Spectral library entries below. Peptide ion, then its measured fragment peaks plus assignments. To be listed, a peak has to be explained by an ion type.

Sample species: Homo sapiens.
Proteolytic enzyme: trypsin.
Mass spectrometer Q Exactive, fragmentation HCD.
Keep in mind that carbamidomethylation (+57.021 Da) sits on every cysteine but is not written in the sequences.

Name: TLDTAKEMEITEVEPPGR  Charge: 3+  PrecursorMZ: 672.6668
155.079	71	internal PG
158.092	59	y1-NH3
175.118	340	y1
187.143	693	a2
197.127	84	b2-H2O
201.123	85	internal LD-CO
213.086	202	internal TE-H2O
213.626	133	y4^2+
215.138	262	b2
229.116	81	internal LD
231.097	109	internal TE
312.163	88	y3-NH3
329.191	112	y3
409.219	92	y4-NH3
426.245	999	y4
537.276	56	y5-H2O
555.289	327	y5
566.782	75	b10^2+
608.298	79	b11-H2O^2+
617.299	74	b11^2+
654.356	288	y6
681.824	97	b12^2+
731.359	76	b13^2+
783.398	184	y7
884.448	177	y8
901.427	88	y16^2+
1019.467	198	b9
1132.552	142	b10
1362.649	58	b12
Probability: 99%

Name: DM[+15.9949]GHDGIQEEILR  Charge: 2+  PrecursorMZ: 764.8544
110.071	999	imm. H
158.092	51	y1-NH3
175.118	183	y1
271.176	35	y2-NH3
393.150	39	b4-CH4SO
401.287	40	y3
530.328	36	y4
605.315	52	y10^2+
659.372	44	y5
732.857	151	precursor-CH4SO^2+
733.354	156	precursor-CH4SO^2+ 13C
787.430	105	y6
900.515	36	y7
935.382	47	b9-CH4SO
957.534	175	y8
1072.558	187	y9
1266.658	46	y11
Probability: 99%